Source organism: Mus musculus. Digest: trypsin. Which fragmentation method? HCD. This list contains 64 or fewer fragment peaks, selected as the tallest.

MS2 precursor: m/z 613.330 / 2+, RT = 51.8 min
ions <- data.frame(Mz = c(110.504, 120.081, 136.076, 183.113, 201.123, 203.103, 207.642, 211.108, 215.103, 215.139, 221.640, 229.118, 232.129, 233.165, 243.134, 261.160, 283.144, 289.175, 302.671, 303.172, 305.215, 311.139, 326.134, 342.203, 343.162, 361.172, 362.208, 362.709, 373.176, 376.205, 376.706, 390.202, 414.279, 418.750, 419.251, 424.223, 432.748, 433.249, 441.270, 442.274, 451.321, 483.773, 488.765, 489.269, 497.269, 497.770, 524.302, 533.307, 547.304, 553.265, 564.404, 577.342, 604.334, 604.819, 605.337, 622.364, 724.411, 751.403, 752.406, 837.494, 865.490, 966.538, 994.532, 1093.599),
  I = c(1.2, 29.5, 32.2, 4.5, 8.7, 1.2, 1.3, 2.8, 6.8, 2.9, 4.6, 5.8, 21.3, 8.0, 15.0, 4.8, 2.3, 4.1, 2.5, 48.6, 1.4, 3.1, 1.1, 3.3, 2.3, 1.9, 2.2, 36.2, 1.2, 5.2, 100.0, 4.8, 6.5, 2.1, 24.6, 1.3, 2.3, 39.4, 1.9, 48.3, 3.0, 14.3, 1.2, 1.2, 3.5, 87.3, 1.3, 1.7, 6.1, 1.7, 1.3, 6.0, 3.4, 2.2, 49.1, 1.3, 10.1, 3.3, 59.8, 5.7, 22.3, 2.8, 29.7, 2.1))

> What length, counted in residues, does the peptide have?
7 amino acid residues.

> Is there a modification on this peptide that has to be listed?
Yes. Present: a TMTpro tag on the N-terminus.

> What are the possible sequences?
[TMTpro]-HYFIEVN (confidence 98%)

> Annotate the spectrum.
y2 (232.129), y3 (361.172), b1 (442.274), b2 (605.337), b3 (752.406), b4 (865.490), b4^2 (433.249), b5 (994.532), b5^2 (497.770), b6 (1093.599), b6^2 (547.304), y2-NH3 (215.103), y3-H2O (343.162), b5-H2O^2 (488.765), a1 (414.279), a2 (577.342), a3 (724.411), a4 (837.494), a5 (966.538), precursor-NH3^2 (604.819), int. EV-CO (201.123), int. EV-H2O (211.108), int. IE-CO (215.139), int. EV (229.118), int. FI-CO (233.165), int. IE (243.134), int. FI (261.160), int. YF-CO (283.144), int. YF (311.139), int. IEV (342.203), int. FIE (390.202), int. YFI (424.223), int. FIEV (489.269), int. YFIE (553.265), Imm-F (120.081), Imm-Y (136.076), tag ion (305.215)

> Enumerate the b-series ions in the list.
b1, b2, b3, b4, b5 and b6.

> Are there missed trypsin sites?
None.